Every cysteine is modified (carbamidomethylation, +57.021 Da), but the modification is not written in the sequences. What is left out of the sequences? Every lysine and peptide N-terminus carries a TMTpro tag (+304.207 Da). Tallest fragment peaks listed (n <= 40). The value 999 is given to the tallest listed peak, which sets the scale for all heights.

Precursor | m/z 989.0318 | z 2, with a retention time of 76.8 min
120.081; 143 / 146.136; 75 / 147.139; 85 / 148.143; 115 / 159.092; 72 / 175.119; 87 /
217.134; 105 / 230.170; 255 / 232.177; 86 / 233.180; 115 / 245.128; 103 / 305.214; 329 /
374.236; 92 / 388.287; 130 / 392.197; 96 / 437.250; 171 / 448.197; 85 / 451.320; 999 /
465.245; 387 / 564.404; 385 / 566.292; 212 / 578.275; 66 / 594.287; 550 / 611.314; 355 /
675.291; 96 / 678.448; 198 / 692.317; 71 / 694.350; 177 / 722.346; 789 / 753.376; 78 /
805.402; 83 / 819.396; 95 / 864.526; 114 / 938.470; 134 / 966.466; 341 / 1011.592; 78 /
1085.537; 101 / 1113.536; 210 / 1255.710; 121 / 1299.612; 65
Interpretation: CEQPFFWNIK
ID confidence: high
Runners-up: none found
PTMs: only the fixed ones | Theoretical neutral mass: 1976.0475 Da | Species: Rattus norvegicus | Measured neutral mass: 1976.049 Da | Order not fixed by the main ion series: none
Marked peaks:
| m/z | ion |
|---|---|
| 451.320 | y1 |
| 722.346 | b3 |
| 594.287 | b2 |
| 465.245 | b1 |
| 564.404 | y2 |
| 966.466 | b5 |
| 305.214 | intact tag |
| 566.292 | a2 |
| 1113.536 | b6 |
| 678.448 | y3 |
| 694.350 | a3 |
| 437.250 | a1 |
| 120.081 | imm F |
| 938.470 | a5 |
| 1255.710 | y7 |
| 864.526 | y4 |
| 217.134 | PF-CO internal |
| 245.128 | PF internal |
| 1085.537 | a6 |
| 392.197 | PFF internal |
| 819.396 | b4 |
| 448.197 | FWN internal |
| 805.402 | PFFWNI internal |
| 1011.592 | y5 |
| 159.092 | imm W |
| 692.317 | PFFWN internal |
| 578.275 | PFFW internal |
| 1299.612 | b7 |

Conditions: The sample analysed here came from Rattus norvegicus. Sample details: material: whole brain. Enzyme used for proteolysis: trypsin. How were the spectra acquired? On Orbitrap Fusion, using HCD.